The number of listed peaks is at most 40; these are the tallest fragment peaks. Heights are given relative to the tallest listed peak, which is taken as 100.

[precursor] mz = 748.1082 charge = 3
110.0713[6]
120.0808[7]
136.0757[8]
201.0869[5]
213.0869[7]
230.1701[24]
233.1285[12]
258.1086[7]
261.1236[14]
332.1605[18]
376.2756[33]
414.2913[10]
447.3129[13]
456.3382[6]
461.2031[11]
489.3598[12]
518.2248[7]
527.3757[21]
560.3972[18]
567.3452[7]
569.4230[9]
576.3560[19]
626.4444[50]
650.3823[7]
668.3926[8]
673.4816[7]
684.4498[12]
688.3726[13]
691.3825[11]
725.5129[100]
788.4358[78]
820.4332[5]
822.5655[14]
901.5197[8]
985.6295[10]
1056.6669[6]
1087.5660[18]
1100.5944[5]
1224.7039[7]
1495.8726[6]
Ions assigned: {"376.2756": "y1 +K[+229.1629]", "447.3129": "y2 +A", "576.3560": "y3 +E", "691.3825": "y4 +D", "788.4358": "y5 +P", "901.5197": "y6 +I", "414.2913": "b2 +[+229.1629]-AL", "527.3757": "b3 +I", "626.4444": "b4 +V", "725.5129": "b5 +V", "822.5655": "b6 +P", "985.6295": "b7 +Y", "1056.6669": "b8 +A", "201.0869": "internal AE", "213.0869": "internal PD", "233.1285": "internal PY-CO", "258.1086": "internal AEG", "261.1236": "internal PY", "332.1605": "internal PYA", "461.2031": "internal PYAE", "518.2248": "internal PYAEG", "136.0757": "Imm-Y", "230.1701": "whole tag"}
Plausible peptides:
1. [+229.1629]-ALIVVPYAEGVIPDEAK[+229.1629] | confident
Mods: a TMT 6/10/11-plex tag on the N-terminus and a TMT 6/10/11-plex tag on K17 | Monoisotopic mass: 2241.3026 Da | Mass error: +0.1 ppm | Matched intensity: 76% | Source protein: Serine/arginine-rich splicing factor 11 (SRSF11, Q05519) | Protein positions: 104-120 | Organism: Homo sapiens | Residues the ladder does not order: A1-L2, E9-V11

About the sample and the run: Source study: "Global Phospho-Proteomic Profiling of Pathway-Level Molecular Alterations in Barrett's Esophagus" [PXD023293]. Sample from Homo sapiens. The sample: material: esophageal biopsy; multiplexed: Barrett's esophagus, paired adjacent normal and non-Barrett's control biopsies. The proteins had been digested by trypsin. Instrument: Q Exactive HF-X. Charge deconvolution was applied to those fragments whose charge was readable.